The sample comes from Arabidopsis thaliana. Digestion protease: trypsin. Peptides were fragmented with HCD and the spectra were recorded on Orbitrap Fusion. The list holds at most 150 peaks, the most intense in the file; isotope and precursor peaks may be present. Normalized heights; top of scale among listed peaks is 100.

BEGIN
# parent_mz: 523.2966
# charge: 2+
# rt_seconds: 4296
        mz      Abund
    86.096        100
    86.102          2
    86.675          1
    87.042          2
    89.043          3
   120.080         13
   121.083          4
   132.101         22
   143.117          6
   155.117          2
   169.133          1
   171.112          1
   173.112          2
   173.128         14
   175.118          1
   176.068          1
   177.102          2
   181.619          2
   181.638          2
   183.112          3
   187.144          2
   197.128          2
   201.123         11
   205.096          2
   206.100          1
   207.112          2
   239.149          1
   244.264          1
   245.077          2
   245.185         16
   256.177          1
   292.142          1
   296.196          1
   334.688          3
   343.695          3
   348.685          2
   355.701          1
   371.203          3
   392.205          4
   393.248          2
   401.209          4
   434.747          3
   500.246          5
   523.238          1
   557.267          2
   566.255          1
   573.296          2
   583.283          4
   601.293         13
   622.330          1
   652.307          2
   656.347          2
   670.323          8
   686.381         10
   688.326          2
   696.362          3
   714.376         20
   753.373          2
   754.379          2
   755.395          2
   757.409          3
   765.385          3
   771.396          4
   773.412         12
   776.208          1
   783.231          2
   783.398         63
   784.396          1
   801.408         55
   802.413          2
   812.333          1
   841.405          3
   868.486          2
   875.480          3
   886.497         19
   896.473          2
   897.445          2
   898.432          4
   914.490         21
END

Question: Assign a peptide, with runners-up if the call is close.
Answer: VRDETLSLL (very strong)

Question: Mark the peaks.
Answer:
86.096 → imm(L/I)
132.101 → y1
173.128 → internal LS-CO
183.112 → internal LS-H2O
201.123 → internal LS
239.149 → b2-NH3
245.077 → internal DE
245.185 → y2
256.177 → b2
292.142 → b5-H2O++
348.685 → b6-H2O++
371.203 → b3
392.205 → b7-H2O++
401.209 → b7++
500.246 → b4
573.296 → a5
583.283 → b5-H2O
601.293 → b5
686.381 → a6
696.362 → b6-H2O
714.376 → b6
773.412 → a7
783.398 → b7-H2O
784.396 → b7-H2O isotope
801.408 → b7
802.413 → b7 isotope
886.497 → a8
914.490 → b8

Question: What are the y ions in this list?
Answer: y1 and y2.

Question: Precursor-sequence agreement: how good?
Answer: The calculated m/z is 523.2980, so the error is -2.7 ppm.

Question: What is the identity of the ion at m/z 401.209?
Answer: mz=401.209; ion=b7++; description=the first 7 residues (VRDETLS), charge 2+